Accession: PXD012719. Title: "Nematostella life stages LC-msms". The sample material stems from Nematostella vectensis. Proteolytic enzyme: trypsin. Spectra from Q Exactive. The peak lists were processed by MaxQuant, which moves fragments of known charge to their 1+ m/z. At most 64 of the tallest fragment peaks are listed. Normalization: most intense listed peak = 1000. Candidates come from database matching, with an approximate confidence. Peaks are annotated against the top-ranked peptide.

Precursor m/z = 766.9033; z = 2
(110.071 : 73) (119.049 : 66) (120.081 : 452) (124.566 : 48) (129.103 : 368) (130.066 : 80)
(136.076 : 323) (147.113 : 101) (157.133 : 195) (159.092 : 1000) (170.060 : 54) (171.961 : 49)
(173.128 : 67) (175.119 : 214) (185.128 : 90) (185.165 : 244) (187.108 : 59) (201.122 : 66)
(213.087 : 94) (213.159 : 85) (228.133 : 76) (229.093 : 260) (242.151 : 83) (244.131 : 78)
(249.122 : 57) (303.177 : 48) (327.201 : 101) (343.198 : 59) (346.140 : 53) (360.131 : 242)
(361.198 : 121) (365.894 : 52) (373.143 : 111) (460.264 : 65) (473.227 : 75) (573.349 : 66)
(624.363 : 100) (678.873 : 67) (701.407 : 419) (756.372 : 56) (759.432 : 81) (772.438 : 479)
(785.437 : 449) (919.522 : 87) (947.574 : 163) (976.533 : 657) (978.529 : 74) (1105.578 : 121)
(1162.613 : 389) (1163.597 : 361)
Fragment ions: 175.119 = y1; 361.198 = y2; 460.264 = y3; 573.349 = y4; 701.407 = y6; 772.438 = y7; 919.522 = y8; 976.533 = y9; 1105.578 = y10; 185.128 = b2; 157.133 = a2; 185.165 = int. LV-CO; 213.159 = int. LV; 242.151 = int. GAL; 120.081 = imm(F); 159.092 = imm(W)
Leading candidate: ALWGEGFAGALVWR (0.99)
PTMs: none
Chemical formula: C74H105N19O17
Bonds covered: 10 of 13
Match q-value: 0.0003
Protein match: Arsenite methyltransferase (NEMVEDRAFT_v1g61262, A7RZB0)
Precursor neutral mass: 1531.792 Da
Residues whose order the peaks leave open: A1-L2, W3-G4, G9-A10